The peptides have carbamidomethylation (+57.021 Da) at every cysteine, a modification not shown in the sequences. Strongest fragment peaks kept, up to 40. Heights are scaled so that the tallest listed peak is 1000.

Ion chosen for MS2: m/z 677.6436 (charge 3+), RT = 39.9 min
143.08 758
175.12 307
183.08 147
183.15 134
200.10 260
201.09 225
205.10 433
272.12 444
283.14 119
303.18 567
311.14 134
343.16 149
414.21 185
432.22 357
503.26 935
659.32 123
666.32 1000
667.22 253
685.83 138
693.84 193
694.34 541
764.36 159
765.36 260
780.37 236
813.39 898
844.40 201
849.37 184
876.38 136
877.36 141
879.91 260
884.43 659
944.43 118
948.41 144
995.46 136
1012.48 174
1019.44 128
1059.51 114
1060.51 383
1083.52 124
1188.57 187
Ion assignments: 175.12 is y1+ +R, 303.18 is y3+ +GA, 432.22 is y4+ +E, 503.26 is y5+ +A, 666.32 is y6+ +Y, 813.39 is y7+ +F, 884.43 is y8+ +A, 1012.48 is y9+ +Q, 1083.52 is y10+ +A, 143.08 is b2+ +AA, 272.12 is b3+ +E, 343.16 is b4+ +A, 667.22 is b7+ +QGD[Cation:Al], 877.36 is b9+ +PI, 948.41 is b10+ +A, 1019.44 is b11+ +A, 414.21 is y4-H2O+, 995.46 is y9-NH3+, 849.37 is a9+, 183.08 is internal AE-H2O, 200.10 is internal AQ, 201.09 is internal AE
Rank 1: AAEAQGDPIAAQAFYAEGAR with an aluminium ion in place of three protons (+23.958 Da) (unlocalised) (prob. 0.90)
Source protein: Soluble lytic murein transglycosylase SdpA (sdpA, A0A0H3C7P1)

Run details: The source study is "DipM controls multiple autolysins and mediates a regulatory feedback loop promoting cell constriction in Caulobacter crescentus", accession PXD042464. The sample derives from Caulobacter vibrioides. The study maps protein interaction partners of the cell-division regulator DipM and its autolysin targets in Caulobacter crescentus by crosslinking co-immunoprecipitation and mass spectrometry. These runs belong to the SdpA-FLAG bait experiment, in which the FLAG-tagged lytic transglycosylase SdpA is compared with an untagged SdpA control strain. The sample: strain: NA1000 derivative; material: cells; extract: anti-FLAG co-immunoprecipitation after formaldehyde crosslinking. Protease: trypsin. These are HCD spectra acquired on Q Exactive Plus.